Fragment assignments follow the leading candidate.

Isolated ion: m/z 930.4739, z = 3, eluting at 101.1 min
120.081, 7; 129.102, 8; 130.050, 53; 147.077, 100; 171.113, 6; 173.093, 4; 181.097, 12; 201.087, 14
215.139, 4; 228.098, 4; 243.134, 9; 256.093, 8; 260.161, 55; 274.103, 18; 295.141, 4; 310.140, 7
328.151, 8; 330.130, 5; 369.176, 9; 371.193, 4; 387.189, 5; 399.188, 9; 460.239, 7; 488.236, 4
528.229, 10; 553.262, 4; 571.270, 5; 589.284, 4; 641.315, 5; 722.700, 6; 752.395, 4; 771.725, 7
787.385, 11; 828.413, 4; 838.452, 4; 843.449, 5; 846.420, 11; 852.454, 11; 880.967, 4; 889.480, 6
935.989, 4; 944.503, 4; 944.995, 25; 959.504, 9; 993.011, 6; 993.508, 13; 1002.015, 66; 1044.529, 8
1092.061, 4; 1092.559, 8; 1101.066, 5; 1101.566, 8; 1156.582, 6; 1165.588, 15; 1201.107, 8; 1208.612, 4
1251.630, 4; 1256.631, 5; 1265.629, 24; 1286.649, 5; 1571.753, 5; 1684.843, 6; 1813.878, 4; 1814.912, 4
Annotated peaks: y1 +Q = 147.08, y2 +L = 260.16, y4 +AE = 460.24, y7 +PTE = 787.39, b3 +DGT = 274.10, b4 +I = 387.19, b5 +T = 488.24, b6 +T = 589.28, b8 +KE = 846.42, b9 +L = 959.50, b14++ = 752.40, b16++ +SL = 852.45, b17++ +G = 880.97, b18++ +Q = 945.00, b19++ +N = 1002.02, b21++ +PT = 1101.07, b22++ +E = 1165.59, b23++ +A = 1201.11, b24++ +E = 1265.63, y1-NH3 = 130.05, y2-NH3 = 243.13, y3-H2O = 371.19, y17-NH3 = 1813.88, b3-H2O = 256.09, b4-H2O = 369.18, b6-H2O = 571.27, b8-H2O = 828.41, b16-H2O++ = 843.45, b18-H2O++ = 935.99, b19-H2O++ = 993.01, b19-NH3++ = 993.51, b21-H2O++ = 1092.06, b21-NH3++ = 1092.56, b22-H2O++ = 1156.58, b24-H2O++ = 1256.63, int. LG = 171.11, int. EA-CO = 173.09, int. EA = 201.09, int. TI = 215.14, int. PTE-H2O = 310.14, int. PTE = 328.15, int. EAE = 330.13, int. PTEA = 399.19, int. PTEAE = 528.23, int. PTEAEL = 641.32, b21++ M+1 = 1101.57
Ranked matches:
1. DGTITTKELGTVMRSLGQNPTEAELQ - 99%
Calculated mass: 2788.3913 Da
Precursor mass error: +3.1 ppm
Intensity explained: 86%
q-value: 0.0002
Species: Trichoplusia ni

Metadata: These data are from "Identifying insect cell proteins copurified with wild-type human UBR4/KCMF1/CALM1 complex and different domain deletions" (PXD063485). Derived from Trichoplusia ni. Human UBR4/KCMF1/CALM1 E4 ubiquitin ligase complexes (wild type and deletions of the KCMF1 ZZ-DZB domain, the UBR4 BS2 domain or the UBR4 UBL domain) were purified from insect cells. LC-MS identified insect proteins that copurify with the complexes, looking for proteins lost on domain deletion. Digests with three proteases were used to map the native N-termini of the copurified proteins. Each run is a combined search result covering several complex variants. Recorded for this sample: strain: High Five cells; material: purified recombinant human UBR4/KCMF1/CALM1 complex with copurified insect proteins; extract: HisTrap affinity and size-exclusion purification. enzyme=Asp-N. Fragmentation: HCD; instrument: Orbitrap Exploris 480.